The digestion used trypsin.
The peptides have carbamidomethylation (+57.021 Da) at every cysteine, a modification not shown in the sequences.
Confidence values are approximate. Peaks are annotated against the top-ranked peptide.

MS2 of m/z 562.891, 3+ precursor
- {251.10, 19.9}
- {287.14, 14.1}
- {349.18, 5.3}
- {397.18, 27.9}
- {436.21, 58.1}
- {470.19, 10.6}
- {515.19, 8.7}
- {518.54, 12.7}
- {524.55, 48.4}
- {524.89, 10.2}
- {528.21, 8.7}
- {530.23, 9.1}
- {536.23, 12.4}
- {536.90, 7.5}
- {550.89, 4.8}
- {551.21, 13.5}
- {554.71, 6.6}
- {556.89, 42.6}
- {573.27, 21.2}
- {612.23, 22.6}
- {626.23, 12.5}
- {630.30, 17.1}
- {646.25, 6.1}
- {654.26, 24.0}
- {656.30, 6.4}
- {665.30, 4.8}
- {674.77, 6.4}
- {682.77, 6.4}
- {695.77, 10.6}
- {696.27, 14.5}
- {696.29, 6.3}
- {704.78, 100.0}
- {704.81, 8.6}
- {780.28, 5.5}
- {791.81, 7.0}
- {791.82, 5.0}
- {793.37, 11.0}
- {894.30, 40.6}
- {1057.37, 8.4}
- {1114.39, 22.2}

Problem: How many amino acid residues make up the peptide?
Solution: Peptide length = 13 residues.

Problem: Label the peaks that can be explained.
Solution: y3 +SSR = 349.18 | y4 +S = 436.21 | y5 +H = 573.27 | y5^2 = 287.14 | y6 +G = 630.30 | y7 +Y = 793.37 | y7^2 = 397.18 | y10^2 +Y(+79.97)RD = 654.26 | y11^2 +T = 704.78 | y11^3 = 470.19 | y12^3 +Y = 524.55 | b6 = 894.30 | b7 +Y = 1057.37 | b8 +G = 1114.39 | b9^2 +H = 626.23 | y11-H2O^2 = 695.77 | y11-NH3^2 = 696.27 | a2 = 251.10 | p-H3PO4^3 = 530.23 | p-H2O^3 = 556.89

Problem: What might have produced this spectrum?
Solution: DYTY(+79.97)RDYGHSSSR (prob. 99%)